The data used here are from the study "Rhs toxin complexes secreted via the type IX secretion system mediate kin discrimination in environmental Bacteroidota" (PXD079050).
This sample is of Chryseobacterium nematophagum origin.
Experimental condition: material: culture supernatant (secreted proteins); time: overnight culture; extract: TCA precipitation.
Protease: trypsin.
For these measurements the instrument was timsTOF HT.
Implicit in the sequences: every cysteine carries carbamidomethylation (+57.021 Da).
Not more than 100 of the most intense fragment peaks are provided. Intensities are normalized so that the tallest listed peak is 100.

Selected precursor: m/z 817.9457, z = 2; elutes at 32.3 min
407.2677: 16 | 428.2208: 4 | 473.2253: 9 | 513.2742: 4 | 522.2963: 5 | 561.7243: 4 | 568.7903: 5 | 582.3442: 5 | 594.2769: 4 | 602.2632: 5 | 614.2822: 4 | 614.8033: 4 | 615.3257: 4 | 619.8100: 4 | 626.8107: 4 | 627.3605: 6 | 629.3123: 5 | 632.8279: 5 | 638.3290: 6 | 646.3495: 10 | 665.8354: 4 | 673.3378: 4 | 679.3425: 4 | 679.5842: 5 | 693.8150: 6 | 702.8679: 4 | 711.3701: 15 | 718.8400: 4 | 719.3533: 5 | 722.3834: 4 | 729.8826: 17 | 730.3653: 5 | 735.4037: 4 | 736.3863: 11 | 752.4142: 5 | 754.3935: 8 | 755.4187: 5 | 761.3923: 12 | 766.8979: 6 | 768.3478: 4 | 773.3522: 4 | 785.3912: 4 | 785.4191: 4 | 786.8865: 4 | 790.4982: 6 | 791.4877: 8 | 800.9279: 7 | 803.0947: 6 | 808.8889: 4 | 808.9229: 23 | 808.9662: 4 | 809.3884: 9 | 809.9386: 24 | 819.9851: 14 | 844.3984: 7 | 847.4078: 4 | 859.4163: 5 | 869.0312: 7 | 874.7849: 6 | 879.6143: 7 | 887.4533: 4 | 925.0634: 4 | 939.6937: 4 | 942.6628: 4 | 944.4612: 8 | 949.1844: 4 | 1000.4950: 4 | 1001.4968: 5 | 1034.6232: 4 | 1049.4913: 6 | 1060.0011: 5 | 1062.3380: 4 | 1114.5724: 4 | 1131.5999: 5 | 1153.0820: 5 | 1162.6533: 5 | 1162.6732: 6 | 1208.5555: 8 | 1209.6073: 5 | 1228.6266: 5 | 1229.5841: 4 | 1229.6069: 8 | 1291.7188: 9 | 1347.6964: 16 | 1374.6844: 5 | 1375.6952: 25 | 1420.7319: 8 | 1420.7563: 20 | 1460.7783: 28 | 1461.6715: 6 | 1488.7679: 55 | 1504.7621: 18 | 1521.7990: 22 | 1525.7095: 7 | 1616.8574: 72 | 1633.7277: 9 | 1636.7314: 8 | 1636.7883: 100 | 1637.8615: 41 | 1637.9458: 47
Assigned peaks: 407.2677: y3 +FLK, 790.4982: y6 +RLN, 1162.6533: y9 +EKN(deam), 1291.7188: y10 +E, 646.3495: y10^2, 1420.7319: y11 +E, 1521.7990: y12 +T, 761.3923: y12^2, 473.2253: b4, 602.2632: b5 +E, 730.3653: b6 +K, 1001.4968: b8 +N(deam)R, 1114.5724: b9 +L, 1228.6266: b10 +N, 614.8033: b10^2, 1375.6952: b11 +F, 1488.7679: b12 +L, 1504.7621: y12-NH3, 679.3425: b11-H2O^2, 736.3863: b12-NH3^2, 1347.6964: a11, 1460.7783: a12, 808.9229: p-H2O^2
Potential peptides:
#1 LTEEEKN(deam)RLNFLK | 0.55
#2 LTEEEKNRLN(deam)FLK | 0.35
Localization is not certain.
Neutral mass: 1633.877 Da